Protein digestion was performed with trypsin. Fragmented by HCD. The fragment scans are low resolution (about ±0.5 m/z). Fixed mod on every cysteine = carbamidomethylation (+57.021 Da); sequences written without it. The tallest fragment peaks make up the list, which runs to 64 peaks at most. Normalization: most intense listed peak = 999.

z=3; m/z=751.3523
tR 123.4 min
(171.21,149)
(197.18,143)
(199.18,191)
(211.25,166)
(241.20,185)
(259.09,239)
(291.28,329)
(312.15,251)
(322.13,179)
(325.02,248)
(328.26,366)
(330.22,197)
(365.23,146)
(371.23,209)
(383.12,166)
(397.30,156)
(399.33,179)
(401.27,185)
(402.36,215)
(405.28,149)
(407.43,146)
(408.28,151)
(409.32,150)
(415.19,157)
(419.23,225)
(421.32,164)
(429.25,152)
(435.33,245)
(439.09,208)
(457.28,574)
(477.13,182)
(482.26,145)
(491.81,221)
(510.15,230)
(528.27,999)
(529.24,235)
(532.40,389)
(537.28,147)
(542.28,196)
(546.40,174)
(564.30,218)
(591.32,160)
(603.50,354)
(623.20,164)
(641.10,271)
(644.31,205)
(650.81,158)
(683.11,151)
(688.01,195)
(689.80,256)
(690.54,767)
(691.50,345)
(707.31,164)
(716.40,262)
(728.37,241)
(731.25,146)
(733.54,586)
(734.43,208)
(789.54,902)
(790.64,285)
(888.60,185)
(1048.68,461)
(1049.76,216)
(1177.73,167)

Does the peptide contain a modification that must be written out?
Yes; cyclisation to pyroglutamate on the N-terminus and oxidation on M9.

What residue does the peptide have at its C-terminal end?
Lysine, K.

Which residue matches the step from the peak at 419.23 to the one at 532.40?
The distance between the peaks is 113.17, which fits the residue mass of leucine or isoleucine (L/I), 113.08.

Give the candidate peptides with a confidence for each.
(-17.03)-QSEEAISSM(+15.99)LECVVSALQSGK (99%)

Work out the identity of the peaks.
b5 528.27, y8 789.54, y7 690.54, b4 457.28, y10 1048.68, y5 532.40, b3 328.26, y6 603.50, y7 isotope 691.50, y3 291.28, y8 isotope 790.64, b7 728.37, b5 isotope 529.24, y4 419.23, y10 isotope 1049.76, b2 199.18, y9 888.60, y4-H2O 401.27, y11 1177.73, a4 429.25, b12(2+) 683.11, a2 171.21

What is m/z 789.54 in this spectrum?
The ion y8 gives the peak at m/z 789.54; it corresponds to the last 8 residues (VSALQSGK), charge 1+.

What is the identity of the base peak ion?
m/z 528.27 is assigned as b5, that is, the first 5 residues (QSEEA), charge 1+.